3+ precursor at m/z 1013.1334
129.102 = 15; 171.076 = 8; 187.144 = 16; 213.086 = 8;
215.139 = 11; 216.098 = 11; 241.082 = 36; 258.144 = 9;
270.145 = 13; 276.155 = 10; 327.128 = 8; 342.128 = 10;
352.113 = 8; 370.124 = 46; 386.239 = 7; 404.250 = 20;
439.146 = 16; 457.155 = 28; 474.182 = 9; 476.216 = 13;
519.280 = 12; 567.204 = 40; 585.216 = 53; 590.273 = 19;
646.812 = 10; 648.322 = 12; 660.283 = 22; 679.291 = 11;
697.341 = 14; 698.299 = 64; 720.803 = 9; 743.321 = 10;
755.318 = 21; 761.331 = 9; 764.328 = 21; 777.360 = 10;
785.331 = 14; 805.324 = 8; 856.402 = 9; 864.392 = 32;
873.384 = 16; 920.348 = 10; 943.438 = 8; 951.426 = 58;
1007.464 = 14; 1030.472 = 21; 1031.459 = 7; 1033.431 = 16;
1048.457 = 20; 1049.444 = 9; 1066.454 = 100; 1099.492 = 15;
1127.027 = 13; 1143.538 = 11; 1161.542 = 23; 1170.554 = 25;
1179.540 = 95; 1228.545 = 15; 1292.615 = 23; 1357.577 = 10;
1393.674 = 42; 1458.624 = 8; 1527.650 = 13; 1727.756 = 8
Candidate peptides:
1. (-17.03)-QEESQISGKEEETSVTILDSSEEDKEK, probability 99%
Chemical formula: C124H201N31O57; Calculated mass: 3036.3783 Da; Matched intensity: 82%; Bond coverage: 21 of 26; Protein match: Sperm surface protein Sp17 (SPA17, Q15506); Organism: Homo sapiens; Neutral mass: 3036.378 Da; Order not shown by the fragments: Q1-E2, G8-E10, S14-V15, E26-K27
Assignments: 276.155 = y2 +EK; 404.250 = y3 +K; 519.280 = y4 +D; 648.322 = y5 +E; 777.360 = y6 +E; 864.392 = y7 +S; 951.426 = y8 +S; 476.216 = y8++; 1066.454 = y9 +D; 1179.540 = y10 +L; 590.273 = y10++; 1292.615 = y11 +I; 646.812 = y11++; 1393.674 = y12 +T; 697.341 = y12++; 1127.027 = y20++; 1170.554 = y21++ +S; 241.082 = b2 +(-17.03)-QE; 370.124 = b3 +E; 457.155 = b4 +S; 585.216 = b5 +Q; 698.299 = b6 +I; 785.331 = b7 +S; 1099.492 = b10 +GKE; 1228.545 = b11 +E; 1357.577 = b12 +E; 679.291 = b12++; 1458.624 = b13 +T; 873.384 = b16++ +SVT; 129.102 = y1-H2O; 258.144 = y2-H2O; 386.239 = y3-H2O; 352.113 = b3-H2O; 439.146 = b4-H2O; 567.204 = b5-H2O; 720.803 = b13-H2O++; 1527.650 = b14-H2O; 764.328 = b14-H2O++; 1727.756 = b16-H2O; 213.086 = a2; 342.128 = a3; 1007.464 = precursor-NH3+++; 187.144 = internal TI-CO; 215.139 = internal TI; 216.098 = internal SQ; 474.182 = internal EESQ

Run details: Derived from Homo sapiens. Digestion: trypsin. The peptide ions were fragmented by HCD.